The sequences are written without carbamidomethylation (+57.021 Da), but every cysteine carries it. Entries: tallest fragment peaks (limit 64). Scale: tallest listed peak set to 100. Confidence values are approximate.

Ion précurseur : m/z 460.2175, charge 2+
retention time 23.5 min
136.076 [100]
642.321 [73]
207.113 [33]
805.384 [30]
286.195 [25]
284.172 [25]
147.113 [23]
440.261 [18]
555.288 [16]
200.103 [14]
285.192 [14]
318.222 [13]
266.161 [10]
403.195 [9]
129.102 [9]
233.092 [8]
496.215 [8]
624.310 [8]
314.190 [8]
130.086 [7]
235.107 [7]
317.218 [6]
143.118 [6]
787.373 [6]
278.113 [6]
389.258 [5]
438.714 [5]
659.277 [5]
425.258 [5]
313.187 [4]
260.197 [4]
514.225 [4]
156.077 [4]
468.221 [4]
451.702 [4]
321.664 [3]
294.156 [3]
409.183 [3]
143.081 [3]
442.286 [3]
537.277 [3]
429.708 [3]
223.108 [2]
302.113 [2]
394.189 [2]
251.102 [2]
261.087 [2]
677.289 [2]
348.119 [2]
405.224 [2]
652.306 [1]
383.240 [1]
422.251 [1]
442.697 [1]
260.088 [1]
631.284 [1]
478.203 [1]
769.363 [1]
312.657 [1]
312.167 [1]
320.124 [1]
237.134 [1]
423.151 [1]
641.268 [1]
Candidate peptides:
#1 (carb)-AYSDGVHK	high
Mods: carbamylation on the N-terminus
Theoretical neutral mass: 918.4195 Da
Matched intensity: 65%
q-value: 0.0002
From protein: Citrate synthase (LOC113496076, A0A7E5VS57)
Residues: 186-193
Taxon: Trichoplusia ni
Neutral mass: 918.420 Da
Annotation: 129.102 [y(1)-H2O+], 130.086 [y(1)-NH3+], 136.076 [imm Y], 147.113 [y(1)+], 223.108 [int. YS-CO], 233.092 [int. YS-H2O], 237.134 [int. VH], 251.102 [int. YS], 260.088 [int. SDG], 266.161 [y(2)-H2O+], 278.113 [b(2)+], 284.172 [y(2)+], 294.156 [int. GVH], 312.657 [y(6)-H2O++], 321.664 [y(6)++], 383.240 [y(3)+], 394.189 [y(7)-H2O++], 403.195 [y(7)++], 409.183 [int. DGVH], 422.251 [y(4)-H2O+], 423.151 [int. YSDG], 440.261 [y(4)+], 451.702 [precursor-NH3++], 537.277 [y(5)-H2O+], 555.288 [y(5)+], 624.310 [y(6)-H2O+], 642.321 [y(6)+], 787.373 [y(7)-H2O+], 805.384 [y(7)+]

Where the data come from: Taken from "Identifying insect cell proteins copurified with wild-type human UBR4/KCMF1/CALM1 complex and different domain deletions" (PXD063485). The sample was taken from Trichoplusia ni. Digested with trypsin. Recorded with HCD fragmentation (instrument: Orbitrap Exploris 480).